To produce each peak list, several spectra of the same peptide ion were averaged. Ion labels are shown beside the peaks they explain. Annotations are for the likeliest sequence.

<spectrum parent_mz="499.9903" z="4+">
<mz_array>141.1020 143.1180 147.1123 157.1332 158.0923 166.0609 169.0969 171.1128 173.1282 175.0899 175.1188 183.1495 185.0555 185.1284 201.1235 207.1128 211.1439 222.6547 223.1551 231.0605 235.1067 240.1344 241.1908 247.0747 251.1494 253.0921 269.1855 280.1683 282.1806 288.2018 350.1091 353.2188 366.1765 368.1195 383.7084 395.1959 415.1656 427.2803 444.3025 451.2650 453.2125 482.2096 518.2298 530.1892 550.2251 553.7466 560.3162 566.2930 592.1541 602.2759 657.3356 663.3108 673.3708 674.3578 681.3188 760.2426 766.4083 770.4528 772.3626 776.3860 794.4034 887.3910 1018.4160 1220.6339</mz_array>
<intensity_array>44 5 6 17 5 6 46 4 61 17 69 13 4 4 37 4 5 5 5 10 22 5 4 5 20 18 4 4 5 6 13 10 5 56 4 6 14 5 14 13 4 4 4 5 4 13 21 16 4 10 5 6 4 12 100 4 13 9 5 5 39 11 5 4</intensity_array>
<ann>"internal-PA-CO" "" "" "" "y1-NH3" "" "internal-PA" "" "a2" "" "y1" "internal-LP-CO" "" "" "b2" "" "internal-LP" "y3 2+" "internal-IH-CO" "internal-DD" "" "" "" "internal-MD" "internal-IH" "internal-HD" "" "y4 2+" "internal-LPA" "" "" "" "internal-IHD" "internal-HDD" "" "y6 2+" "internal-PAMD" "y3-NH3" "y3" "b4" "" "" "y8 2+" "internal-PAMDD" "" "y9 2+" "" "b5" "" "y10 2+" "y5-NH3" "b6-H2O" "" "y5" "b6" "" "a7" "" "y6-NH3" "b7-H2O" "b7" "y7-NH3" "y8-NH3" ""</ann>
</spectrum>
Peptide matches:
#1 SLIHDDLPAMDDDDLRR: 99%
Calculated mass: 1995.9320 Da
Explained intensity: 78%
Bonds covered: 12 of 16
Organism: Escherichia coli

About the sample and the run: The sample is from Escherichia coli. Fragmentation was carried out by HCD.